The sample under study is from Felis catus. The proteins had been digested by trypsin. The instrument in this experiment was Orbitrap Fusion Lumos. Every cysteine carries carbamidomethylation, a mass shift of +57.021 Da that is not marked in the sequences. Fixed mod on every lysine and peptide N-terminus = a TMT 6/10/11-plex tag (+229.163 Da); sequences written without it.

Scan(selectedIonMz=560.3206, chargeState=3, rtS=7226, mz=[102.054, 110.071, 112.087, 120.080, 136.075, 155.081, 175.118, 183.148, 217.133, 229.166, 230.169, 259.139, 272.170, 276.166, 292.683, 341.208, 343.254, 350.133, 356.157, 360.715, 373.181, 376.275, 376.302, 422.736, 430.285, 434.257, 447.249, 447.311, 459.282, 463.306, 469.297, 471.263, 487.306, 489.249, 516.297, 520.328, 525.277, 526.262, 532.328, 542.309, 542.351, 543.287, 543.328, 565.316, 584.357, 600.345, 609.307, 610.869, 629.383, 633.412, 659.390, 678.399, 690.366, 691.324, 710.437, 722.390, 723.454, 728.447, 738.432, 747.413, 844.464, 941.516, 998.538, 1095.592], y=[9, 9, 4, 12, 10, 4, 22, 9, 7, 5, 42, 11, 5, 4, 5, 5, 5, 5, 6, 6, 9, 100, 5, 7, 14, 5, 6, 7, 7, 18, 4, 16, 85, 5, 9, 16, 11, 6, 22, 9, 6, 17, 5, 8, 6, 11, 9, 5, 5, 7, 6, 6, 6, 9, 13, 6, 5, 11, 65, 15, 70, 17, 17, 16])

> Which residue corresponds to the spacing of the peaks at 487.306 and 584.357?
Spacing 97.051 -> proline (P), residue mass 97.053.

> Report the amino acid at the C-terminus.
It is arginine (R).

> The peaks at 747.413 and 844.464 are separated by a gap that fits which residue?
The step is 97.051; proline (P) has residue mass 97.053 and matches it.

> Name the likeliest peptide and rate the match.
#1 SLGPPGPPFNITPR	98%

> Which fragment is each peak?
112.09 imm. R-NH3
120.08 imm. F
155.08 GP internal
175.12 y1
230.17 cleaved tag
272.17 y2
422.74 y7++
430.29 b2
469.30 b3-H2O
471.26 y8++
487.31 b3
584.36 b4
600.35 y5
710.44 a6
738.43 b6
747.41 y6
844.46 y7
941.52 y8
998.54 y9
1095.59 y10

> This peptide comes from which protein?
C2 domain-containing protein (MYOF, A0ABI7XJ63), residues 1789 to 1802.

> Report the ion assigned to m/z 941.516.
That's y8 at m/z 941.516, in other words the last 8 residues (PPFNITPR), charge 1+.

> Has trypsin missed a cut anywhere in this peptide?
There are none.

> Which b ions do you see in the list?
b2, b3, b4 and b6.